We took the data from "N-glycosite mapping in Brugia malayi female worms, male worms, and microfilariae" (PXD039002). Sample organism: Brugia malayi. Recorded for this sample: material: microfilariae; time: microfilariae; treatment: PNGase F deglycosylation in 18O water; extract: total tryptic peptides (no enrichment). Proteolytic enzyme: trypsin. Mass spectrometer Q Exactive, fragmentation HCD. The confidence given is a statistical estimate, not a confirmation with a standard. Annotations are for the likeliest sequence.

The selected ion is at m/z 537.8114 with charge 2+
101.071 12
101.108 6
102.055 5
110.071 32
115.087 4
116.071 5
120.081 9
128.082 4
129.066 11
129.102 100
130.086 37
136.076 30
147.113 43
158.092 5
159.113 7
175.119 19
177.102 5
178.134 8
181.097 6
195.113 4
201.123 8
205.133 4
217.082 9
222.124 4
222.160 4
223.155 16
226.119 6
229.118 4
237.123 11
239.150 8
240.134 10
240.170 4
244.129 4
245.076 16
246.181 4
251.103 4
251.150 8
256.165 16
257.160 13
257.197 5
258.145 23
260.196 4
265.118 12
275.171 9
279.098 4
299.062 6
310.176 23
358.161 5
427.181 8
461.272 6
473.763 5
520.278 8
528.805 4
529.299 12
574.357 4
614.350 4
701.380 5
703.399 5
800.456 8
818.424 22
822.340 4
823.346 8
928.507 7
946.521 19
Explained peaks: [(101.071, "immonium Q"), (101.108, "a1"), (102.055, "immonium E"), (129.102, "y1-H2O"), (130.086, "y1-NH3"), (147.113, "y1"), (240.170, "b2-NH3"), (257.160, "y2-H2O"), (257.197, "b2"), (258.145, "y2-NH3"), (275.171, "y2"), (358.161, "internal-DEL"), (461.272, "y4"), (473.763, "y8²⁺"), (528.805, "prec-H2O²⁺"), (529.299, "prec-NH3²⁺"), (574.357, "y5"), (614.350, "b5"), (701.380, "b6"), (703.399, "y6"), (800.456, "b7"), (818.424, "y7"), (928.507, "b8"), (946.521, "y8")]
Candidate peptides:
1. KKDELSVQK - 0.99
Theoretical neutral mass: 1073.6081 Da
Source protein: V-type proton ATPase subunit E (bma-vha-8, A0A1U7F175)
Protein positions: 138-146
Measured neutral mass: 1073.608 Da